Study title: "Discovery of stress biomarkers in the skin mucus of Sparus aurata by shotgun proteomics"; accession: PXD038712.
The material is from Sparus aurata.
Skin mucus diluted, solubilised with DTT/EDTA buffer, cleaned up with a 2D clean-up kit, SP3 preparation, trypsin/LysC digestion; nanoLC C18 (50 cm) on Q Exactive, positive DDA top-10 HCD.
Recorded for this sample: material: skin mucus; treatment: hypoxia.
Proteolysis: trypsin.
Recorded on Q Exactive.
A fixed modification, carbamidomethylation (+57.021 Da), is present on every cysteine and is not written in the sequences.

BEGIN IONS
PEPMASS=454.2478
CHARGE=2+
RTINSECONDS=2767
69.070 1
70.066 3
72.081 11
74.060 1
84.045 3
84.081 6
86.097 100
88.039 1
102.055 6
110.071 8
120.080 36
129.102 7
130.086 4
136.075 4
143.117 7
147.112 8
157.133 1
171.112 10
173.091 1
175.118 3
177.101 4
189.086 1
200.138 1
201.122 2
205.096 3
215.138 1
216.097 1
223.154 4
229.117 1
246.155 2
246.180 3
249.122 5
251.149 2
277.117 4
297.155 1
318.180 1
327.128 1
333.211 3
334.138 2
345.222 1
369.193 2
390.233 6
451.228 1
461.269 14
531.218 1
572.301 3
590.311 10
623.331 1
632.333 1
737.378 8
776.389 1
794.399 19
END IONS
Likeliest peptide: LGFEAGSVK
ID confidence: very strong, 99%
Not ruled out: nothing close
Mods: none
Elemental formula: C41H66N10O13
Monoisotopic mass: 906.4811 Da
Precursor mass error: -0.0 ppm
Intensity explained: 86%
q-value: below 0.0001
Source protein: Myosin-9 (MYH9, A0A671YDP7)
Residues: 42-50
Order taken from the database: none
Peaks accounted for: {"86.10": "imm L/I", "120.08": "imm F", "794.40": "y8", "461.27": "y5", "72.08": "imm V", "171.11": "b2", "590.31": "y6", "147.11": "y1", "737.38": "y7", "129.10": "y1-H2O", "143.12": "a2", "84.08": "imm K-NH3", "102.06": "imm E", "390.23": "y4", "249.12": "internal FE-CO", "130.09": "y1-NH3", "277.12": "internal FE", "177.10": "internal GF-CO", "84.05": "imm E-H2O", "246.18": "y2", "572.30": "y6-H2O", "205.10": "internal GF", "333.21": "y3", "369.19": "y7 2+", "334.14": "internal GFE", "776.39": "y8-H2O", "216.10": "internal AGS", "318.18": "b3"}